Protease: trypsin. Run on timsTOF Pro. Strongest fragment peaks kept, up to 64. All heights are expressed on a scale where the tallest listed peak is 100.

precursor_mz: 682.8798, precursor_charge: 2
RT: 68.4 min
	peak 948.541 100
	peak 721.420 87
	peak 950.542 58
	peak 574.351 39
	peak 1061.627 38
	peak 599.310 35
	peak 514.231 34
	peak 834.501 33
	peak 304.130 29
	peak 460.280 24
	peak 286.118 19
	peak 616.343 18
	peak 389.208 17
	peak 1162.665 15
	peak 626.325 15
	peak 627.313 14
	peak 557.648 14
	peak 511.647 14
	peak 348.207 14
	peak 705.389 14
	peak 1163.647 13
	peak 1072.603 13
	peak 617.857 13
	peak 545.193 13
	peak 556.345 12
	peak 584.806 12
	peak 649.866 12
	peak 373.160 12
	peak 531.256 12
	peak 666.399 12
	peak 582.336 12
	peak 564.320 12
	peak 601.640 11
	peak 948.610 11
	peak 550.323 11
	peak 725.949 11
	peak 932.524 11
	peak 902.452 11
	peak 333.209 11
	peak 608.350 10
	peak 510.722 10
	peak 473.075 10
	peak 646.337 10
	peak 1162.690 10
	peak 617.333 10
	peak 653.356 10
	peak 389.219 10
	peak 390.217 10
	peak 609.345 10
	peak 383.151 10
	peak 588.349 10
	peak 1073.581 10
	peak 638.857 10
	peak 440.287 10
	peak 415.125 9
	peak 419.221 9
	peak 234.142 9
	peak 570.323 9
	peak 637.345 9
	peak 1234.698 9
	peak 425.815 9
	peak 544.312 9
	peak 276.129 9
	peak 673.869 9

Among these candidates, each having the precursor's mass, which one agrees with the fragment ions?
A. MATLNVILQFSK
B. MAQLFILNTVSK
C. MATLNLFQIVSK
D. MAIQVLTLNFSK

MATLNLFQIVSK, labeled C.

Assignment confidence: secure, 99%
Matched peaks: y2 = 234.142, int(FQ) = 276.129, b3-H2O = 286.118, b3 = 304.130, y3 = 333.209, b5-NH3 = 514.231, b5 = 531.256, y5-H2O = 556.345, y5 = 574.351, y11-H2O^2 = 608.350, b6-H2O = 626.325, b6-NH3 = 627.313, p-H2O^2 = 673.869, y6 = 721.420, y7 = 834.501, y8 = 948.541, y9 = 1061.627, y10 = 1162.690